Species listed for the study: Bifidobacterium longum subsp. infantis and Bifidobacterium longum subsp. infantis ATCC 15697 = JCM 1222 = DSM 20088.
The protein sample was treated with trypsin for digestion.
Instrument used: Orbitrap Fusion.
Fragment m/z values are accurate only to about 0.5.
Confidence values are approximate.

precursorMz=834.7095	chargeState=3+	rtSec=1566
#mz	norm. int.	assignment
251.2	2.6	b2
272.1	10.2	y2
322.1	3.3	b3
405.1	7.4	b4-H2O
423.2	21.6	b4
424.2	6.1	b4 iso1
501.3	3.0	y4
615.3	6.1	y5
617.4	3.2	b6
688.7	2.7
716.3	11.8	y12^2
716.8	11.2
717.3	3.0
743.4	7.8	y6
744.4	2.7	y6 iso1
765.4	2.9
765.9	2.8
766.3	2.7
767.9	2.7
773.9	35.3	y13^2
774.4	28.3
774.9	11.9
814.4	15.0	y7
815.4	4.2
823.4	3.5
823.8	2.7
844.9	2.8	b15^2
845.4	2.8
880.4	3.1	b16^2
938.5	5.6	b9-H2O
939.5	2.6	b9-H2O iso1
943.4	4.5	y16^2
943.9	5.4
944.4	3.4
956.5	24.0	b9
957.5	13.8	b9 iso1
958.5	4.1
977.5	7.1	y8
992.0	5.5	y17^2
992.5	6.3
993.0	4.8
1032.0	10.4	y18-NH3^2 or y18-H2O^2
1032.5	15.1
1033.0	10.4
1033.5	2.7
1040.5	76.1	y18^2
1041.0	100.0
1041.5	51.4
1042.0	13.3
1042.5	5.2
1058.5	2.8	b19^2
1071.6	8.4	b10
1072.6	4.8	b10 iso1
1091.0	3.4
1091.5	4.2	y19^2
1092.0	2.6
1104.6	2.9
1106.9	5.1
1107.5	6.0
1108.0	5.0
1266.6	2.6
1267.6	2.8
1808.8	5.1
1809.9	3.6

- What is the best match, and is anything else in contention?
    SYATPPPEIDPNDQYAQNNDPR: 99%